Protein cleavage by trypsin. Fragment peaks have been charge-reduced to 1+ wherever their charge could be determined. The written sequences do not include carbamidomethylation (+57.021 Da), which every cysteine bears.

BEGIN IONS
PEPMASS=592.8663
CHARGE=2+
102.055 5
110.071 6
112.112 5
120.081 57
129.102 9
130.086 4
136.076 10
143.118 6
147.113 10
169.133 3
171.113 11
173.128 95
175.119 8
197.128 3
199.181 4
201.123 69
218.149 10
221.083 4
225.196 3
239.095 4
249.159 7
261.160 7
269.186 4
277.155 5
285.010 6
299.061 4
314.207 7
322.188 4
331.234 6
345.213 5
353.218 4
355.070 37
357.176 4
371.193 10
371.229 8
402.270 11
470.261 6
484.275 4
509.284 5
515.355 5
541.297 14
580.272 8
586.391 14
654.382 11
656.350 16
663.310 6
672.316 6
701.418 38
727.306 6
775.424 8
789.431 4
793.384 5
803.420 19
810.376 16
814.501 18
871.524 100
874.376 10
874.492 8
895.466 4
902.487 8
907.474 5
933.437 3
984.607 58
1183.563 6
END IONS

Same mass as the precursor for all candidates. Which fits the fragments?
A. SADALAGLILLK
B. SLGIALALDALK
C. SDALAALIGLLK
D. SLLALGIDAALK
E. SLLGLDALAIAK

E, i.e. SLLGLDALAIAK.

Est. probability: 99%
Matched peaks: y1 = 147.113 | y2 = 218.149 | y3 = 331.234 | y4 = 402.270 | y5 = 515.355 | y6 = 586.391 | y7 = 701.418 | y8 = 814.501 | y9 = 871.524 | y10 = 984.607 | b2 = 201.123 | b3 = 314.207 | b4 = 371.229 | y1-18 = 129.102 | y1-17 = 130.086 | b4-18 = 353.218 | a2 = 173.128 | int. LG-28 = 143.118 | int. LG = 171.113 | int. GLDA = 357.176 | int. DALA = 371.193